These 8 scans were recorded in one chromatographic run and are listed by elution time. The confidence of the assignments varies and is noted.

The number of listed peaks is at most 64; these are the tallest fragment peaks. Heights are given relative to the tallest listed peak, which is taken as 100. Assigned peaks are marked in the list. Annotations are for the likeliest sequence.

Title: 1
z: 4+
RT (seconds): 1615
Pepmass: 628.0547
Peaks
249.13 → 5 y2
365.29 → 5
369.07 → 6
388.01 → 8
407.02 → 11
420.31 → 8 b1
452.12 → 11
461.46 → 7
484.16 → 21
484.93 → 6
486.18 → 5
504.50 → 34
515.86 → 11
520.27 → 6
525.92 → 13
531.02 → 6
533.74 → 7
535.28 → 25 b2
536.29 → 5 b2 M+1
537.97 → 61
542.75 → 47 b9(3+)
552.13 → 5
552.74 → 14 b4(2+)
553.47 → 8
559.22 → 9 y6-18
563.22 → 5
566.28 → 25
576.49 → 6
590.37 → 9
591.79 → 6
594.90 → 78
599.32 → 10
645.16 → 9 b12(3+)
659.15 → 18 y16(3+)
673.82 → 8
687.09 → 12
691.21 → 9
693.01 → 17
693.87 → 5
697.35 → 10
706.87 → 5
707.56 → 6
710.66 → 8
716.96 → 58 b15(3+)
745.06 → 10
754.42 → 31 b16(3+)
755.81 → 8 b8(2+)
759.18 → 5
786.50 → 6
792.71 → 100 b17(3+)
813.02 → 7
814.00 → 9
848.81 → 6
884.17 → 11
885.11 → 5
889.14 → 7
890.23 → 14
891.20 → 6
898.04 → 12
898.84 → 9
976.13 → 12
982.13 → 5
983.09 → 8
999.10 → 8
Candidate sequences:
1. [iTRAQ8plex]-DDK[iTRAQ8plex]HGGYEN[Deamidated]AVHSGALDD - 0.70

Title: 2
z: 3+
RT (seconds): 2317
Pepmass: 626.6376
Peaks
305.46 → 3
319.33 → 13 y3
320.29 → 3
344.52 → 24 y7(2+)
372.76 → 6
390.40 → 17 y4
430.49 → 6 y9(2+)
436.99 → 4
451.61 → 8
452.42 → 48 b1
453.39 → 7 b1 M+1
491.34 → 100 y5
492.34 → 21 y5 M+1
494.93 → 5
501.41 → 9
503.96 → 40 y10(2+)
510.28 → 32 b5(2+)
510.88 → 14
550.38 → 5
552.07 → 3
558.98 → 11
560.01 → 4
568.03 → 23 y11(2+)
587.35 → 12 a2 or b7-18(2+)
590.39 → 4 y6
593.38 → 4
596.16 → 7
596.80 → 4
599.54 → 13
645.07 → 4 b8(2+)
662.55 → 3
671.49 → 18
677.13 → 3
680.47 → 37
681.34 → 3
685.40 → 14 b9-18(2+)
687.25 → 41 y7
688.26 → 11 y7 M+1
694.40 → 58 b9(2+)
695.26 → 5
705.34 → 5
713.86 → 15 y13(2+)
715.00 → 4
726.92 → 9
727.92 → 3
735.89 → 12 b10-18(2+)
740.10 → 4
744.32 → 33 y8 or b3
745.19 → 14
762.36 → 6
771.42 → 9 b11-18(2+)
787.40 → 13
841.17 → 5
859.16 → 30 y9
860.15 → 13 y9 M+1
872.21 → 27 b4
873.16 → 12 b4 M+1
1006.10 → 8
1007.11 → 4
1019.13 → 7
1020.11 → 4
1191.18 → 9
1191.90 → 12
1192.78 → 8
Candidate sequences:
1. [iTRAQ8plex]-FYEQM[Oxidation]N[Deamidated]GPVTAGSR - 0.95

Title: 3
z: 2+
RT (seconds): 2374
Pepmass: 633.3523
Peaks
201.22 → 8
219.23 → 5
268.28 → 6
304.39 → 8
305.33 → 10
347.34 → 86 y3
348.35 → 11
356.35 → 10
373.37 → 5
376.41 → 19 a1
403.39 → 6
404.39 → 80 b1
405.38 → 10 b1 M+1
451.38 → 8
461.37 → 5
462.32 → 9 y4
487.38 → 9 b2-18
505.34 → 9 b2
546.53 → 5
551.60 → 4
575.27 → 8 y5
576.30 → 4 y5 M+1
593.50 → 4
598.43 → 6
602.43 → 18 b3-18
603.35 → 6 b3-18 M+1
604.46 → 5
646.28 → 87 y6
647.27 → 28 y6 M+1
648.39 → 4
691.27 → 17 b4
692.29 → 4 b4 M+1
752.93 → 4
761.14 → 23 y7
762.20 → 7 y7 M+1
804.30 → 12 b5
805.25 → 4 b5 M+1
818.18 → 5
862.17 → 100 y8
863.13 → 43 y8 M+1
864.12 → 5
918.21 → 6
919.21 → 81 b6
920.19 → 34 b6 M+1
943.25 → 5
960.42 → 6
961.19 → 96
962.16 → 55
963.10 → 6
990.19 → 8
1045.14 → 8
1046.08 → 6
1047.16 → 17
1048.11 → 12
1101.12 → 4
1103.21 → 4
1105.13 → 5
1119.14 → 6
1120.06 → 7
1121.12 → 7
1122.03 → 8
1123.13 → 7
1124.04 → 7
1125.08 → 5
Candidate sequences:
1. [iTRAQ8plex]-VTDALN[Deamidated]ATR - 0.99

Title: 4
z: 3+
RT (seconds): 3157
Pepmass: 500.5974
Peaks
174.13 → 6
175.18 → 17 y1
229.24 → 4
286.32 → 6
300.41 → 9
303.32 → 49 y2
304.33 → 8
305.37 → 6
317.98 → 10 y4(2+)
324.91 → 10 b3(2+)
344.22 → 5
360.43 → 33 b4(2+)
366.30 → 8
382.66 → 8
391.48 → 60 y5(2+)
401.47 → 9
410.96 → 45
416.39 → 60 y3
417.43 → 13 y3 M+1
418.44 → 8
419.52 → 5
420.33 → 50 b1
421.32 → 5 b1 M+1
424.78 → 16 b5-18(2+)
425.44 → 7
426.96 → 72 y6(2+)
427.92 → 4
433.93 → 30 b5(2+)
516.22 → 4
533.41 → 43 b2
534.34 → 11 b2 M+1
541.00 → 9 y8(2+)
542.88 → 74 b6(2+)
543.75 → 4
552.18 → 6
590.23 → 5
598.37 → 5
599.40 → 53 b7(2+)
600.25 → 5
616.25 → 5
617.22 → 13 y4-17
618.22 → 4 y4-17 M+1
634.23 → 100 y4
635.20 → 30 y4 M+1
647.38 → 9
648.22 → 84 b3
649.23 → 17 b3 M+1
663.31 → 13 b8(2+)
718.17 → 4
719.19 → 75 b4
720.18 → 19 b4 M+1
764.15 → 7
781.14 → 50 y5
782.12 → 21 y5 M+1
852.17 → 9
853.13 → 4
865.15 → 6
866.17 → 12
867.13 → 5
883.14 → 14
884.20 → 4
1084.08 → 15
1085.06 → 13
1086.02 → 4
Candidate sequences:
1. [iTRAQ8plex]-DIDAFW[Dioxidation]LQR - 0.90

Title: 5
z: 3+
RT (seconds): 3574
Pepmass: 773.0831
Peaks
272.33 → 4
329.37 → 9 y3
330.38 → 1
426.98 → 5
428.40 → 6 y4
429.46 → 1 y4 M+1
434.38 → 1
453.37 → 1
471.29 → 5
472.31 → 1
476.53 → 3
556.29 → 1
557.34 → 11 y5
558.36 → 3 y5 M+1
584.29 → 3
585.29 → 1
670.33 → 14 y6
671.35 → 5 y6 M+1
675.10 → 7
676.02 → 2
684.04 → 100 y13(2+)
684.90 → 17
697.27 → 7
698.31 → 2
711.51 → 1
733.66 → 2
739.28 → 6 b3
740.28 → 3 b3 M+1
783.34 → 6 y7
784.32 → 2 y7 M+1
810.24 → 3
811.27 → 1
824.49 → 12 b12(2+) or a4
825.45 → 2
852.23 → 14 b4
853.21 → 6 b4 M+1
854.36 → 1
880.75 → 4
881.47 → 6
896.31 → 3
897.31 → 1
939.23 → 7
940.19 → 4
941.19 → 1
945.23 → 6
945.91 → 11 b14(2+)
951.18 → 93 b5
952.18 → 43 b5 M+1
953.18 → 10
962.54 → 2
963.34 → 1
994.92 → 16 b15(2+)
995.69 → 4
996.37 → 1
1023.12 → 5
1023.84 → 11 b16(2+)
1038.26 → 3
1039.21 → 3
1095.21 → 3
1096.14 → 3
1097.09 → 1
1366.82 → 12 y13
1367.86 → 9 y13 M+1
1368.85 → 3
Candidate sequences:
1. [iTRAQ8plex]-ESW[Dioxidation]LVPGSNDLLLEVGPR - 0.85

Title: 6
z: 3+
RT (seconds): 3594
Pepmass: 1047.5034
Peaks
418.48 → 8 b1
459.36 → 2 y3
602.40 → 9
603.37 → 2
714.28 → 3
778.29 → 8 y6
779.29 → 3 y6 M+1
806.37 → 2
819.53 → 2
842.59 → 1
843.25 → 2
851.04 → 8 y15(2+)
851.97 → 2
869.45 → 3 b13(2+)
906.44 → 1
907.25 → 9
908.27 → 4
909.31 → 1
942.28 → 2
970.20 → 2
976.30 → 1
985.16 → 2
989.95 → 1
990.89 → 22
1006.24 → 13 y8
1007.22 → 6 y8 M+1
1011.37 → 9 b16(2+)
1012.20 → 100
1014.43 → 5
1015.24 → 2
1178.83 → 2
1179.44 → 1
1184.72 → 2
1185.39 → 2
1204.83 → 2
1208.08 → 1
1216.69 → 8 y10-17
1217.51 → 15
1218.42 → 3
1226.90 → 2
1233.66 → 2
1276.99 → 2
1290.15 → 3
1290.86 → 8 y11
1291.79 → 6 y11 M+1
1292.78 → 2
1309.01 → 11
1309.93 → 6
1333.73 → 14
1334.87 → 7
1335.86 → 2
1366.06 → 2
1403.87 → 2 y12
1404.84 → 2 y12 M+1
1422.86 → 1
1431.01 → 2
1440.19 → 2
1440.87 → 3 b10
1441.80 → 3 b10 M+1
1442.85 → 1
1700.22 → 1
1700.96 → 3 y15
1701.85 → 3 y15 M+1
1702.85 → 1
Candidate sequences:
1. [iTRAQ8plex]-IC[Carbamidomethyl]DP[Oxidation]GLTSFEPEALGNLVEGM[Oxidation]DFHR - 0.30
2. [iTRAQ8plex]-IC[Carbamidomethyl]DP[Oxidation]GLTSFEPEALGNLVEGMDFH[Oxidation]R - 0.05

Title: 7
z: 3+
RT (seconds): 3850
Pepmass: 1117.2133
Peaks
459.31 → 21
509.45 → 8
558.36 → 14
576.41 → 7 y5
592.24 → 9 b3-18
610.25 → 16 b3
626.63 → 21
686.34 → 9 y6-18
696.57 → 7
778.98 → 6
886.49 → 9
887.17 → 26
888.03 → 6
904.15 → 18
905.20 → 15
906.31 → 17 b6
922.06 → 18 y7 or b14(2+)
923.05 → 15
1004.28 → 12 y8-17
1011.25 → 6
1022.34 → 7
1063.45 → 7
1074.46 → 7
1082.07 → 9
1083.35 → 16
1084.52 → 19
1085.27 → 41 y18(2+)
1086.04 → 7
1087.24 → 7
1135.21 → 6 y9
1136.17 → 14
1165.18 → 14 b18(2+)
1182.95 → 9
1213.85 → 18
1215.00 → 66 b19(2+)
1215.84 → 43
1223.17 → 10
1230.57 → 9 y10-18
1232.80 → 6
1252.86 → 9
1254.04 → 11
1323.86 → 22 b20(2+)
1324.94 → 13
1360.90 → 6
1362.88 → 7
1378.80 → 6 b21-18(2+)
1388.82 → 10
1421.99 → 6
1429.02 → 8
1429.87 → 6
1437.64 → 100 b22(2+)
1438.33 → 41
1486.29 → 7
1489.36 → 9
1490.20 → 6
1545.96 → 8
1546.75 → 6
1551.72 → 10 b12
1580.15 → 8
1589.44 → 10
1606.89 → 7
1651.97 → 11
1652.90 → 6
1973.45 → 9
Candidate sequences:
1. [iTRAQ8plex]-GFTPAQFQAALDEYEELNVW[Dioxidation]QVNTSR - 0.40

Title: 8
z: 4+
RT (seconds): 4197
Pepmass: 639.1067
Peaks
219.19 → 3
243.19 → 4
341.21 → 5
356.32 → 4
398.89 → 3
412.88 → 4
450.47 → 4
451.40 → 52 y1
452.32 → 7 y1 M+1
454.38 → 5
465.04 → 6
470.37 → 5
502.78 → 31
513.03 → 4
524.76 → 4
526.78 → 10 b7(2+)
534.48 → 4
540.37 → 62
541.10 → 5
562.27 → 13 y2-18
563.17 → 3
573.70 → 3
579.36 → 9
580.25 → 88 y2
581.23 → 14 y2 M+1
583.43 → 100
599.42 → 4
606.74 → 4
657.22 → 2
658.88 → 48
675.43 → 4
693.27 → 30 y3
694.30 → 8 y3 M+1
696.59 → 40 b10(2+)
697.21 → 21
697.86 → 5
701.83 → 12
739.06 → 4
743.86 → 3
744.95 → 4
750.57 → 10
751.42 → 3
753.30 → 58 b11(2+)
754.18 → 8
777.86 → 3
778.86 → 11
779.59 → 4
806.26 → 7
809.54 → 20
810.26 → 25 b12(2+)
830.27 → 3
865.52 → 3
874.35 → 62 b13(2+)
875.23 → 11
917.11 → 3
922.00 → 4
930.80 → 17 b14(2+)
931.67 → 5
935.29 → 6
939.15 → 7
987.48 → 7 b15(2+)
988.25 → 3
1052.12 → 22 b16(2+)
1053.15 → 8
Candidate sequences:
1. [iTRAQ8plex]-AFM[Oxidation]TAD[Dehydrated]LPNELIELLEK[iTRAQ8plex] - 0.55
2. [iTRAQ8plex]-AFM[Oxidation]T[Dehydrated]ADLPNELIELLEK[iTRAQ8plex] - 0.25

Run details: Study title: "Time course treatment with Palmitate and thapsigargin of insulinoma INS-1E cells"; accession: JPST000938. The sample was prepared from Rattus rattus. Sample conditions: material: INS-1E insulinoma cells; strain: INS-1E. Proteins were digested with trypsin. Mass spectrometer: LTQ Orbitrap Velos. Fragmentation method: CID. MS2 resolution: low (0.5 m/z tolerance).